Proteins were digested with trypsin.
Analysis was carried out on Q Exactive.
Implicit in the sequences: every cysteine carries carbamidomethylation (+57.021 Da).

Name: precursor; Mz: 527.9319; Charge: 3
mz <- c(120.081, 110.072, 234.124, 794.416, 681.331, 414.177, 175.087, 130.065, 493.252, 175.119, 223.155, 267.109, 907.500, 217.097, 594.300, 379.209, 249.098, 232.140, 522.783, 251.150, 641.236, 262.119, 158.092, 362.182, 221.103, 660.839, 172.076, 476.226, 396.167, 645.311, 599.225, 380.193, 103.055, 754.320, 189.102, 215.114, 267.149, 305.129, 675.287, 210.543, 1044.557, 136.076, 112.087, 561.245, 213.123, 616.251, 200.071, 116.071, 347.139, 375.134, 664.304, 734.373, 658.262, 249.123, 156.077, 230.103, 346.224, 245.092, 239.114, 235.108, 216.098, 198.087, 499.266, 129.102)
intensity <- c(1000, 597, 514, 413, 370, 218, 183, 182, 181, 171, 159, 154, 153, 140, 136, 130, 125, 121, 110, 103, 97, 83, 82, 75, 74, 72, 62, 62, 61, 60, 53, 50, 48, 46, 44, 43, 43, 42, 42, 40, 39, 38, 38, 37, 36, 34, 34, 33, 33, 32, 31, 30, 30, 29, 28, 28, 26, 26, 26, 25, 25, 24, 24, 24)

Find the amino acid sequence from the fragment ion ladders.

The precursor is at m/z 527.9319, its charge is 3+, and its neutral mass is 1580.774 Da.

From the C-terminus, the y series, with water plus one proton (19.018) as its origin:
y1 175.119: +156.101 = R
y2 232.140: +57.021 = G
y3 379.209: +147.069 = F
y4 493.252: +114.043 = N
y5 594.300: +101.048 = T
y6 681.331: +87.031 = S
y7 794.416: +113.085 = L/I
y8 907.500: +113.084 = L/I
y9 1044.557: +137.057 = H
Between the last y ion and the whole peptide (MH+): 537.22 = a gap, left open

The b series goes from the N-terminus, and its starting value is a proton (1.007):
b2 262.119: +261.112 = a gap that fits F + N (order open)
b? 675.287: +413.168 = a gap, left open

Between the cleavages of b 262.119 and y 1044.557, by the precursor mass: 276.11 = a gap that fits E + F (order open)

The steps fix [gap 261.112][gap 276.11]HLLSTNFGR, where a mass stands for residues that they leave open. Any L could be I.

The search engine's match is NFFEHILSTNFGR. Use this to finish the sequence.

- NF: calculated 261.111, observed 261.112
- FE: calculated 276.111, observed 276.11
The peptide's calculated mass is 1580.774 Da.

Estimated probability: 0.99
Explained peaks:
120.081,immonium F
110.072,immonium H
234.124,a2
794.416,y7
681.331,y6
414.177,int(FEH)
493.252,y4
175.119,y1
223.155,int(HI-CO)
267.109,int(EH)
907.500,y8
594.300,y5
379.209,y3
249.098,int(EH-H2O)
232.140,y2
522.783,y9^2+
251.150,int(HI)
262.119,b2
158.092,y1-NH3
362.182,y3-NH3
660.839,y11^2+
476.226,y4-NH3
396.167,int(FEH-H2O)
380.193,int(EHI)
215.114,y2-NH3
675.287,b5
1044.557,y9
112.087,immonium R-NH3
561.245,int(FFEH)
664.304,y6-NH3
734.373,y12^2+
658.262,b5-NH3
245.092,b2-NH3
239.114,int(EH-CO)
216.098,int(TN)
198.087,int(TN-H2O)